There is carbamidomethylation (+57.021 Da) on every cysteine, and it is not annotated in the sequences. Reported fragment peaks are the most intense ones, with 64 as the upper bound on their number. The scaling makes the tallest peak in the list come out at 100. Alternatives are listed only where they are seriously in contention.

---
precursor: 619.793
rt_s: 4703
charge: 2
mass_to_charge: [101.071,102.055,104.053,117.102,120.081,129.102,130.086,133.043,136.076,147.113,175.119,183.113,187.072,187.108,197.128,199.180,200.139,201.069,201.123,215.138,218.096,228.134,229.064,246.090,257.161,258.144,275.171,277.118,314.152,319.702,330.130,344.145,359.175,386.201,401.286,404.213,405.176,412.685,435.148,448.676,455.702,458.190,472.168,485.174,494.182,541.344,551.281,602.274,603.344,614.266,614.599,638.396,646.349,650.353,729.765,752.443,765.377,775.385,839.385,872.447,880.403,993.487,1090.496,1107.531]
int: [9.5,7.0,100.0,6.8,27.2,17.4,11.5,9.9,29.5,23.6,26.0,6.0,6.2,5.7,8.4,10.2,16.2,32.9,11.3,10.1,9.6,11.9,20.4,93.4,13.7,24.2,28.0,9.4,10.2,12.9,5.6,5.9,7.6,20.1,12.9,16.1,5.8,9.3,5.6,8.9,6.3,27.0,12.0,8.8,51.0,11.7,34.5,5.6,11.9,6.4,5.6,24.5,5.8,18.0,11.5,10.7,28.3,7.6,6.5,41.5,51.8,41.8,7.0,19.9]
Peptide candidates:
1. MNLDDVFEQK | 99%
Mods: none
Formula: C53H83N13O19S
Theoretical neutral mass: 1237.5649 Da
Protein match: Band 7 domain-containing protein (AXG93_2528s1050, A0A176WNL3)
Location: 110-119
Taxon: Marchantia polymorpha
Residues the ladder does not order: none
Interpreted peaks:
101.071 Imm-Q
102.055 Imm-E
104.053 Imm-M
120.081 Imm-F
129.102 y1-H2O
130.086 y1-NH3
147.113 y1
200.139 int. NL-CO
218.096 a2
228.134 int. NL
229.064 b2-NH3
246.090 b2
257.161 y2-H2O
258.144 y2-NH3
275.171 y2
277.118 int. FE
330.130 int. DDV
344.145 int. LDD
359.175 b3
386.201 y3-H2O
404.213 y3
405.176 int. FEQ
458.190 int. NLDD
551.281 y4
650.353 y5
765.377 y6
880.403 y7
993.487 y8
1090.496 y9-NH3
1107.531 y9

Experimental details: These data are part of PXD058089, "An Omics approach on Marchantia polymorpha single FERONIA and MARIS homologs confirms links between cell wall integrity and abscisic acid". The origin of the sample is Marchantia polymorpha. Recorded for this sample: run type: fraction series; material: thallus with rhizoids; pooled conditions: Tak-1, Tak-2, Mpfer-1, Mpmri-1; extract: strong cation exchange fractionation; fraction: SCX fraction 5. Digestion protease: trypsin. Precursors were fragmented using HCD; instrument: Q Exactive Plus.